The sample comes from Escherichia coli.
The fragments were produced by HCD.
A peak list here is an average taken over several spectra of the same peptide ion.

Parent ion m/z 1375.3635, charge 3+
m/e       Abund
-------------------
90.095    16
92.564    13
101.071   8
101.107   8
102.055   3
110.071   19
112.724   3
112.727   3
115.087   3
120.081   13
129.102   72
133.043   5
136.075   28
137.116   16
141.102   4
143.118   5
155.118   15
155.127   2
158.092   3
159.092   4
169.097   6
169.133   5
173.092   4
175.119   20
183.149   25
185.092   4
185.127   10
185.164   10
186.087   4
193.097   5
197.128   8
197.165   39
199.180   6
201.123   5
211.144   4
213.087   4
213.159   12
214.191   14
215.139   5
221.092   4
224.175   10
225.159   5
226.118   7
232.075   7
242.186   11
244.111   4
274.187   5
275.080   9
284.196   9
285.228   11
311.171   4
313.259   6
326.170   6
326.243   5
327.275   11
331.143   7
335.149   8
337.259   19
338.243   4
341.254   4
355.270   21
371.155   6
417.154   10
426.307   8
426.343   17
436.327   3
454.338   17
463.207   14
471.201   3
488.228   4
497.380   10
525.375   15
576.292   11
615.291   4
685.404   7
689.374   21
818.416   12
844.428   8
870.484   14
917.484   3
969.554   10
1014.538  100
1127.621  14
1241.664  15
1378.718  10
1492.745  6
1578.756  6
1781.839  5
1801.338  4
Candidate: KIIVAC(+57.02)GGAVATSTMAAEEIKELC(+57.02)QNHNIPVELIQC(+57.02)R (prob. 99%)
Formula: C174H295N51O56S4; Theoretical neutral mass: 4123.0687 Da; Bonds covered: 18 of 36; Protein: PTS system galactitol-specific EIIB component (gatB, P37188); Location: 4-40; Protein's organism: Escherichia coli; Order taken from the database: K1-I2, G7-A9, A11-N26
Interpreted peaks: 175.119 -> y(1), 335.149 -> y(2), 463.207 -> y(3), 576.292 -> y(4), 689.374 -> y(5), 818.416 -> y(6), 917.484 -> y(7), 1014.538 -> y(8), 1127.621 -> y(9), 1241.664 -> y(10), 1378.718 -> y(11), 242.186 -> b(2), 355.270 -> b(3), 454.338 -> b(4), 525.375 -> b(5), 685.404 -> b(6), 870.484 -> b(9), 969.554 -> b(10), 158.092 -> y(1)-NH3, 224.175 -> b(2)-H2O, 225.159 -> b(2)-NH3, 337.259 -> b(3)-H2O, 338.243 -> b(3)-NH3, 169.133 -> b(3)-H2O²⁺, 436.327 -> b(4)-H2O, 101.107 -> a(1), 214.191 -> a(2), 327.275 -> a(3), 426.343 -> a(4), 497.380 -> a(5), 173.092 -> internal AT, 183.149 -> internal IP-CO, 185.164 -> internal IV-CO, 186.087 -> internal GGA, 197.128 -> internal PV, 211.144 -> internal IP, 213.159 -> internal IV, 232.075 -> internal AC(+57.02), 275.080 -> internal C(+57.02)GG, 284.196 -> internal IVA, 326.170 -> internal PVE, 326.243 -> internal IIV, 331.143 -> internal VAC(+57.02), 101.071 -> Q immonium, 102.055 -> E immonium, 110.071 -> H immonium, 133.043 -> C(cam) immonium